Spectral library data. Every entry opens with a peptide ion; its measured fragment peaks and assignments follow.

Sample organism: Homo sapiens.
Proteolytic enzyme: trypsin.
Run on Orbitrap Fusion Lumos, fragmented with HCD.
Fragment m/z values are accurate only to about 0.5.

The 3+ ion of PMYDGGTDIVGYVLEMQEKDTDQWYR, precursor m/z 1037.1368
1841.89 (191) / 1742.82 (337) / 1741.69 (186) y13 or b16 / 1629.69 (440) / 1628.64 (257) y12 /
1507.72 (208) / 1500.71 (285) y11 isotope / 1499.68 (245) y11 / 1462.86 (199) / 1442.68 (197) /
1441.73 (951) / 1419.83 (198) / 1411.81 (234) / 1385.48 (222) / 1369.70 (400) /
1368.68 (207) y10 or b13 / 1360.90 (515) / 1360.18 (221) / 1352.82 (189) / 1351.82 (297) /
1350.69 (313) / 1343.95 (203) / 1303.67 (324) / 1302.84 (562) / 1296.91 (226) /
1293.79 (235) / 1274.88 (230) / 1273.92 (202) y21(2+) / 1270.40 (192) / 1269.33 (190) /
1245.64 (202) / 1241.60 (370) a12 / 1240.55 (298) y9 / 1201.17 (184) / 1196.73 (303) /
1195.26 (412) / 1194.27 (217) / 1181.83 (182) / 1179.73 (219) / 1147.57 (207) /
1138.68 (473) / 1137.67 (272) / 1130.00 (212) / 1124.80 (233) / 1120.54 (264) /
1113.20 (187) / 1112.54 (289) y8 isotope / 1111.48 (578) y8 / 1110.51 (359) / 1107.44 (192) b11 isotope /
1106.50 (288) b11 / 1104.73 (190) / 1081.66 (558) / 1080.86 (368) y17(2+) / 1071.78 (241) /
1049.55 (180) b10 / 1032.60 (241) / 1031.63 (508) / 1015.33 (294) / 1003.54 (183) /
992.70 (231) / 991.32 (278) / 984.63 (354) y7 isotope / 983.48 (508) y7 / 968.39 (239) /
950.37 (223) b9 / 934.40 (189) / 932.31 (225) b9-H2O / 921.75 (281) / 879.44 (299) /
878.43 (489) / 869.42 (222) / 868.42 (301) y6 / 849.44 (240) y21(3+) / 837.26 (294) b8 /
818.33 (190) / 799.46 (268) / 779.37 (214) / 694.27 (184) a7 / 676.43 (255) /
665.35 (267) / 664.28 (295) / 653.37 (193) y4 isotope / 652.33 (469) y4 / 551.22 (191) /
525.53 (185) / 507.21 (556) b4 / 446.27 (208) / 410.16 (185) / 409.02 (194) /
391.89 (473) / 389.20 (182) / 338.28 (181) y2 / 320.26 (205) y2-H2O / 253.13 (184) /
252.09 (541) / 243.10 (304) / 229.10 (890) b2 / 201.14 (1000) a2 / 175.08 (182) y1
Probability: 99%

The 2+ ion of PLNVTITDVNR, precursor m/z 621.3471
1145.67 (214) / 1144.70 (201) y10 / 1033.56 (172) / 1032.62 (612) y9 isotope / 1031.62 (812) y9 /
1029.61 (153) / 1017.58 (93) / 1016.52 (281) / 1015.53 (469) / 1014.67 (96) /
1002.57 (95) / 998.63 (110) / 997.49 (144) / 918.49 (232) y8 isotope / 917.56 (308) y8 /
887.47 (184) / 886.43 (203) / 846.45 (98) / 820.45 (154) / 819.48 (543) y7 isotope /
818.50 (1000) y7 / 814.49 (136) / 813.46 (273) / 812.50 (146) / 802.38 (104) /
775.47 (158) / 718.48 (206) y6 isotope / 717.45 (339) y6 / 673.41 (102) / 613.37 (134) /
612.58 (134) precursor-H2O(2+) / 605.33 (200) y5 isotope / 604.32 (426) y5 / 593.42 (86) / 587.43 (119) /
586.36 (142) y5-H2O / 560.35 (205) / 552.42 (85) / 543.29 (104) / 525.41 (86) b5 /
515.18 (93) / 508.27 (141) / 507.30 (125) b5-H2O / 503.33 (119) y4 / 486.33 (91) /
474.16 (87) / 461.33 (199) / 430.18 (86) / 425.30 (161) / 424.25 (247) b4 /
404.29 (93) / 396.32 (292) a4 / 389.25 (108) / 388.28 (266) y3 / 387.28 (108) /
369.23 (121) / 328.19 (105) / 326.25 (194) / 325.22 (865) b3 / 312.23 (108) /
310.17 (95) / 289.35 (93) / 288.22 (97) / 276.18 (94) / 275.22 (88) /
272.16 (85) y2-NH3 / 260.16 (87) / 258.21 (111) / 245.16 (91) / 244.18 (109) /
243.31 (90) / 242.20 (121) / 237.18 (93) / 229.23 (94) / 228.15 (133) /
227.20 (193) / 217.16 (133) / 215.16 (142) / 214.09 (128) / 213.19 (135) /
212.19 (125) / 211.15 (449) b2 / 201.18 (151) / 200.12 (150) / 199.23 (451) /
187.16 (199) / 186.12 (200) / 185.16 (271) / 184.15 (96) / 183.20 (932) a2 /
175.18 (295) y1 / 173.13 (115) / 169.16 (99) / 159.10 (112) / 157.17 (111) y1-H2O /
147.13 (186) / 136.18 (310) / 130.17 (126) / 129.16 (406) / 120.11 (299)
Probability: 99%

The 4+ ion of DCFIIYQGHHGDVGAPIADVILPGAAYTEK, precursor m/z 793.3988
1615.63 (79) / 1614.74 (139) b15 isotope / 1613.84 (224) b15 / 1543.87 (62) / 1418.69 (62) /
1186.29 (58) / 1176.57 (59) / 1112.55 (130) / 1111.58 (123) b21(2+) / 1070.60 (61) /
1069.73 (62) / 1063.82 (79) / 1062.57 (93) y10 / 1057.51 (72) / 1055.74 (278) /
1054.78 (107) / 1051.69 (61) / 1050.78 (101) / 1041.64 (61) / 1035.93 (81) /
1020.44 (60) / 1006.54 (300) / 1005.69 (929) b19(2+) / 996.52 (68) / 962.75 (74) /
958.45 (77) / 955.22 (61) / 950.56 (148) / 949.51 (167) y9 / 930.91 (168) /
926.16 (176) / 925.26 (65) / 924.35 (66) / 914.44 (140) / 913.35 (171) /
912.33 (125) b17(2+) or a8 / 895.33 (76) / 878.44 (61) / 876.19 (91) / 872.42 (60) /
869.55 (61) / 858.31 (63) / 856.30 (82) b16(2+) / 855.14 (72) / 850.36 (71) /
837.40 (343) y8 isotope / 836.46 (1000) y8 / 818.72 (122) / 808.68 (141) / 807.60 (486) b15(2+) /
802.70 (71) / 780.38 (67) / 776.37 (166) / 775.44 (237) / 768.38 (78) /
766.45 (61) / 765.43 (84) / 748.41 (79) / 739.41 (155) y7 / 694.28 (60) /
664.43 (62) y6-H2O / 639.21 (59) / 631.04 (60) / 614.95 (60) / 611.50 (60) y5 /
571.12 (80) / 559.24 (70) / 540.20 (63) y4 / 527.25 (62) / 515.27 (63) /
496.24 (65) / 479.20 (77) b4 / 462.19 (63) / 460.46 (59) / 432.15 (90) /
428.13 (75) / 418.83 (198) y8(2+) / 413.20 (67) / 397.17 (216) / 366.12 (81) b3 /
359.19 (99) y3-H2O / 341.18 (69) / 330.25 (59) / 303.27 (76) / 297.21 (64) /
283.13 (63) / 277.11 (65) / 249.20 (128) / 235.26 (59) / 227.15 (89) /
217.14 (73) / 213.11 (67) / 199.19 (61) / 187.12 (79) / 185.09 (105) /
175.09 (90) / 173.12 (58) / 171.12 (76) / 159.03 (88) / 156.98 (62)
Probability: 99%

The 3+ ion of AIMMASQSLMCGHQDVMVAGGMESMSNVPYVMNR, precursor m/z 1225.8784
1935.83 (138) / 1934.80 (109) / 1835.86 (140) / 1745.82 (62) / 1744.91 (139) /
1743.72 (168) / 1742.89 (101) y16 / 1705.82 (82) / 1704.79 (117) / 1703.83 (64) b16 /
1673.79 (93) / 1672.82 (177) / 1671.76 (97) y15 / 1616.03 (150) / 1607.01 (98) /
1581.19 (97) / 1580.04 (72) / 1563.91 (67) / 1559.78 (100) / 1428.84 (118) /
1427.73 (169) y12 isotope / 1426.75 (182) y12 / 1363.57 (67) / 1362.78 (76) / 1299.65 (180) /
1298.64 (242) / 1297.68 (197) y11 / 1273.60 (62) / 1272.51 (65) / 1255.86 (63) /
1217.81 (321) y22-H2O(2+) / 1216.22 (94) / 1212.57 (100) / 1211.64 (73) y10 isotope / 1210.63 (122) y10 /
1208.64 (75) / 1204.67 (67) / 1190.64 (71) / 1187.68 (71) / 1186.46 (89) /
1183.64 (65) / 1182.72 (123) / 1165.94 (61) / 1133.80 (69) / 1111.84 (109) /
1103.45 (65) / 1102.49 (73) / 1095.55 (99) / 1086.72 (75) / 1082.28 (88) /
1081.52 (208) / 1080.63 (256) y9 isotope / 1079.63 (381) y9 / 1072.92 (99) / 1002.55 (82) /
994.62 (73) / 993.69 (70) / 992.42 (119) y8 / 975.39 (62) / 967.65 (92) b18(2+) /
966.44 (63) / 965.51 (62) / 933.47 (73) b9 / 919.01 (119) / 909.72 (68) /
880.38 (62) / 879.55 (165) / 878.50 (148) y7 / 844.18 (82) / 835.26 (62) /
821.18 (75) / 786.41 (62) / 782.49 (66) / 781.30 (166) / 780.36 (553) y6 isotope /
779.42 (1000) y6 / 773.03 (77) / 771.27 (65) / 763.31 (78) / 762.36 (74) y6-NH3 /
760.55 (82) / 682.65 (65) / 641.21 (70) / 556.31 (67) / 555.14 (62) /
519.32 (104) y4 / 514.24 (70) / 447.19 (103) b4 / 420.24 (170) y3 / 405.04 (134) /
403.15 (80) y3-NH3 / 375.18 (68) / 366.20 (62) / 334.15 (90) / 316.17 (183) b3 /
289.13 (105) y2 / 263.11 (103) / 235.14 (67) / 185.14 (127) b2 / 175.11 (141) y1
Probability: 99%

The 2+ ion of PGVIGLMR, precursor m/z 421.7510
746.44 (402) y7 isotope / 745.48 (1000) y7 / 728.45 (26) y7-NH3 / 689.45 (117) y6 isotope / 688.45 (315) y6 /
599.26 (10) / 591.24 (11) / 590.36 (244) y5 isotope / 589.39 (869) y5 / 573.31 (15) y5-NH3 isotope /
572.35 (54) y5-NH3 / 571.32 (15) / 509.38 (14) / 477.29 (133) y4 isotope / 476.33 (726) y4 /
459.22 (65) y4-NH3 / 441.24 (19) / 440.36 (21) / 424.30 (16) / 419.26 (52) y3 /
413.10 (12) / 412.28 (25) / 404.16 (30) / 403.17 (19) / 402.17 (23) y3-NH3 /
396.30 (13) / 394.20 (24) / 393.16 (20) / 387.25 (13) / 384.33 (11) /
377.18 (10) / 367.25 (28) b4 / 351.08 (12) / 350.20 (11) / 340.24 (18) /
339.26 (93) a4 / 338.26 (13) / 333.27 (11) / 327.19 (37) / 323.21 (29) /
322.21 (26) / 311.25 (12) / 308.18 (13) / 306.17 (57) y2 / 305.17 (12) /
302.08 (15) / 299.31 (10) / 295.19 (12) / 290.09 (16) / 289.14 (121) y2-NH3 /
288.25 (16) / 284.19 (42) / 283.20 (15) / 271.22 (12) / 270.18 (24) /
264.26 (10) / 257.11 (16) / 255.14 (56) / 254.14 (520) b3 / 251.21 (12) /
246.12 (13) / 239.09 (12) / 227.17 (14) / 226.14 (122) a3 / 225.24 (16) /
219.19 (26) / 217.19 (12) / 213.19 (14) / 209.16 (32) / 192.17 (21) /
191.20 (56) / 185.20 (48) / 176.05 (15) / 175.09 (208) y1 / 174.12 (17) /
171.17 (23) / 158.14 (34) y1-NH3 / 157.06 (19) / 156.02 (61) / 155.09 (868) b2 /
143.10 (18) / 136.11 (14) / 130.12 (18) / 129.16 (30) / 127.14 (120) a2 /
121.12 (12) / 120.12 (66) / 112.14 (13) / 110.23 (35) / 104.13 (25) Imm-M
Probability: 99%